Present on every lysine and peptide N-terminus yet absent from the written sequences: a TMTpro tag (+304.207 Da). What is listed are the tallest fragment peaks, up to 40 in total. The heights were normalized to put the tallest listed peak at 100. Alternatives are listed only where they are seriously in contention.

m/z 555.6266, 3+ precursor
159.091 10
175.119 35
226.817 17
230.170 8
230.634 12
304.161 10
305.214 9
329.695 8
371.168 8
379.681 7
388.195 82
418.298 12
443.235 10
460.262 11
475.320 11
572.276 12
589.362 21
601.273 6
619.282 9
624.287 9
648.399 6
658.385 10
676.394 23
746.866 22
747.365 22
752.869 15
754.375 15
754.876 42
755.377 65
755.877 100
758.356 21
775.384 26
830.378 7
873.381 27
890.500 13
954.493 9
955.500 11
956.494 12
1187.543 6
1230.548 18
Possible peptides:
1. LGNSVDWERER, 0.99
Modifications: only the fixed ones | Chemical formula: C65[13C]7H114N20[15N]2O23 | Precursor error: -1.4 ppm | Share of listed intensity explained: 50% | Measured neutral mass: 1663.858 Da | Order not fixed by the main ion series: V5-D6, W7-E8
Labelled peaks: y1 175.119; y2 304.161; y3 460.262; y3 2+ 230.634; y5 775.384; y5 2+ 388.195; y10 2+ 624.287; b1 418.298; b2 475.320; b3 589.362; b4 676.394; y3-NH3 443.235; y4-NH3 572.276; y5-NH3 758.356; y5-NH3 2+ 379.681; y6-NH3 873.381; y10-NH3 1230.548; b4-H2O 658.385; a4 648.399; int. WERE 601.273; imm W 159.091; intact tag 305.214

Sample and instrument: The digestion used trypsin. Instrument | Orbitrap Fusion Lumos.